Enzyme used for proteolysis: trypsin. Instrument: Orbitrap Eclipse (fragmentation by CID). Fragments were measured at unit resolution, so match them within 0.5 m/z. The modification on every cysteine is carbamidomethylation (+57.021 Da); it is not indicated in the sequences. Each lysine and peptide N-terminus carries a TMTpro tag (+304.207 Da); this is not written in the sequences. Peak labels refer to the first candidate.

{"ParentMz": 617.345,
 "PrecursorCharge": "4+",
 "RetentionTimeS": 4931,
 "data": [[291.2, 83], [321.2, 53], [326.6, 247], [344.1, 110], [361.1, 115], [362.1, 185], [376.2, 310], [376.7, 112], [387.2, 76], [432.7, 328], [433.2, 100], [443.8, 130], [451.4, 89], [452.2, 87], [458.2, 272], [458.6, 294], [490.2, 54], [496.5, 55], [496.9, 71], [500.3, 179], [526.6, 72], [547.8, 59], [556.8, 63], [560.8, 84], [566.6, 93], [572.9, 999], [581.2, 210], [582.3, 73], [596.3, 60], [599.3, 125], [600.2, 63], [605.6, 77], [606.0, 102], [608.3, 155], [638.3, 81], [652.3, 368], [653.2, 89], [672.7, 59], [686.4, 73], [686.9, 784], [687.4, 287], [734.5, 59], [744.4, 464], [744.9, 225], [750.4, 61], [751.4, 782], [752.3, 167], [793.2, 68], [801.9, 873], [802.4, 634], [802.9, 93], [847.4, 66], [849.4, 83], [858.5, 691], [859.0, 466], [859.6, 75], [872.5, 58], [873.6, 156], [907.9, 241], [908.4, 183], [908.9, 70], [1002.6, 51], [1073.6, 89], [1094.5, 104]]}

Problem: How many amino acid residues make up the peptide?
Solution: Its length is 16 residues.

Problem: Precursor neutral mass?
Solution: That works out to 2465.351 Da: (m/z − 1.00728) × 4.

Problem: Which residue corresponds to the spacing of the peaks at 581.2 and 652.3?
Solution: Between the peaks lies a gap of 71.1, matching alanine (A), for which the residue mass is 71.0.

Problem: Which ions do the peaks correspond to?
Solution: 451.4 -> y1 +K; 387.2 -> y4 2+ +HQG; 443.8 -> y5 2+ +I; 500.3 -> y6 2+ +L; 556.8 -> y7 2+ +I; 638.3 -> y8 2+ +Y; 686.9 -> y9 2+ +P; 458.6 -> y9 3+; 744.4 -> y10 2+ +D; 801.9 -> y11 2+ +D; 858.5 -> y12 2+ +L; 572.9 -> y12 3+; 907.9 -> y13 2+ +V; 606.0 -> y13 3+; 581.2 -> b2 +M[Oxidation]E; 652.3 -> b3 +A; 751.4 -> b4 +V; 376.2 -> b4 2+; 432.7 -> b5 2+ +L; 1094.5 -> b7 +DD; 596.3 -> b8 2+ +P; 734.5 -> b10 2+ +YI; 582.3 -> b2 13C; 653.2 -> b3 13C; 752.3 -> b4 13C

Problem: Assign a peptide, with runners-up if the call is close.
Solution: M[Oxidation]EAVLDDPYILIHQGK - 0.99

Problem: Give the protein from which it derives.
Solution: Chaperonin GroEL (groEL, A0A291QDT9), residues 209 to 224; it is shared, with other genes numbering 1.

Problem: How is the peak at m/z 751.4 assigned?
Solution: What appears at m/z 751.4 is b4, namely the first 4 residues (MEAV), charge 1+.